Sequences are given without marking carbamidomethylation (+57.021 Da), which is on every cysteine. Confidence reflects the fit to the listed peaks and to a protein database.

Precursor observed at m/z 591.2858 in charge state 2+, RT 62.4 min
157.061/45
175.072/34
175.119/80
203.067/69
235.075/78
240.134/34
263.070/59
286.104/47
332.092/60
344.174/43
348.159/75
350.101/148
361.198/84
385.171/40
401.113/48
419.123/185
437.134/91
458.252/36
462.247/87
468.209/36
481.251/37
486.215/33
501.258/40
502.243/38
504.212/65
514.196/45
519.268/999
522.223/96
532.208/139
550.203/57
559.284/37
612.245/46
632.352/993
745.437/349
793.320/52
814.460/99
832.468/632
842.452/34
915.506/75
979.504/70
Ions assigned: 175.072 a2; 175.119 y1; 203.067 b2; 235.075 int(M[Oxidation]S); 263.070 int(DM[Oxidation]); 286.104 b3-CH4SO; 332.092 b3-H2O; 344.174 y2-NH3; 348.159 int(M[Oxidation]SL); 350.101 b3; 361.198 y2; 419.123 b4-H2O; 437.134 b4; 462.247 y3; 481.251 y8-H2O++; 501.258 y4-H2O; 502.243 y4-NH3; 519.268 y4; 532.208 b5-H2O; 559.284 prec-CH4SO++; 632.352 y5; 745.437 y6; 814.460 y7-H2O; 832.468 y7; 915.506 y8-CH4SO; 979.504 y8
Likeliest peptide: SDM[Oxidation]SLIGTWR (0.99)
Elemental formula: C50H80N14O17S
Monoisotopic mass: 1180.5547 Da
Mass error: +2.0 ppm
Matched intensity: 87%
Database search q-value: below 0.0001

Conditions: This one is from Moorella thermoacetica ATCC 39073. Proteins were proteolysed with trypsin. Fragmentation by HCD; spectra measured on Orbitrap Fusion Lumos.